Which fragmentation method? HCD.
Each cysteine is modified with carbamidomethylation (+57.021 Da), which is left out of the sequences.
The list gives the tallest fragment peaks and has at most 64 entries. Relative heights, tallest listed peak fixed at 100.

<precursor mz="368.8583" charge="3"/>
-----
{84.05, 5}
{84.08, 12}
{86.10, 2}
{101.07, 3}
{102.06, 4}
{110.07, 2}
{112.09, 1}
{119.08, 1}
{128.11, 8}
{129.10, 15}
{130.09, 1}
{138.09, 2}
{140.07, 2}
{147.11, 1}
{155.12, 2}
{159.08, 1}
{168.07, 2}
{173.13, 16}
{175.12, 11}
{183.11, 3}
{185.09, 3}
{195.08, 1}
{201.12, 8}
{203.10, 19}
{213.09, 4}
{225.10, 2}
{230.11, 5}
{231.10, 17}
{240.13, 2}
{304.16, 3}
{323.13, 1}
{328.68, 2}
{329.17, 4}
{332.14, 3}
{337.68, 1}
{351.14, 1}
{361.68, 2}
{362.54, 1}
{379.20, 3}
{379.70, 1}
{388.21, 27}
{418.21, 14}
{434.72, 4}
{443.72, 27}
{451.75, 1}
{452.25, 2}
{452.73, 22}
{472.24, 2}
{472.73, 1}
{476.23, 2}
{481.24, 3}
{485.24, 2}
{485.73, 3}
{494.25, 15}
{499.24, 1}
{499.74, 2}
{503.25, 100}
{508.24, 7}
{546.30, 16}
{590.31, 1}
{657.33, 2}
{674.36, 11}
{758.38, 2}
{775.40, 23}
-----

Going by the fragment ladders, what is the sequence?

Precursor neutral mass is 1103.553 Da (m/z 368.8583, charge state 3+).

From the C-terminus, the y series, with water plus one proton (19.018) as its origin:
y1 175.12: +156.10 = R
y2 304.16: +129.04 = E
y3 418.21: +114.05 = N
y4 546.30: +128.09 = K
y5 674.36: +128.06 = Q
y6 775.40: +101.04 = T
Going from the last y ion to the whole peptide (MH+): 329.16 = an unread stretch

The steps fix (329.16 Da)TQKNER, where a mass stands for residues that they leave open.

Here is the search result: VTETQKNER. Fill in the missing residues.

The gap of 329.16 is VTE, calculated 329.159.
Whole peptide: calculated 1103.557 Da, measured 1103.553.

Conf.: very high
Marked peaks: y8++ (503.25) | y7-H2O++ (443.72) | y6++ (388.21) | y6 (775.40) | y7++ (452.73) | internal TE-CO (203.10) | internal TE (231.10) | a2 (173.13) | y4 (546.30) | y8-H2O++ (494.25) | y3 (418.21) | Imm-K-NH3 (84.08) | y5 (674.36) | y1 (175.12) | b2 (201.12) | Imm-E-H2O (84.05) | internal TQ (230.11) | Imm-E (102.06) | y5-NH3++ (329.17) | internal TE-H2O (213.09) | y2 (304.16) | Imm-Q (101.07) | internal TET (332.14) | b2-H2O (183.11) | y6-H2O++ (379.20) | y6-NH3 (758.38) | y5-NH3 (657.33) | y5-H2O++ (328.68) | y5++ (337.68) | Imm-R-NH3 (112.09)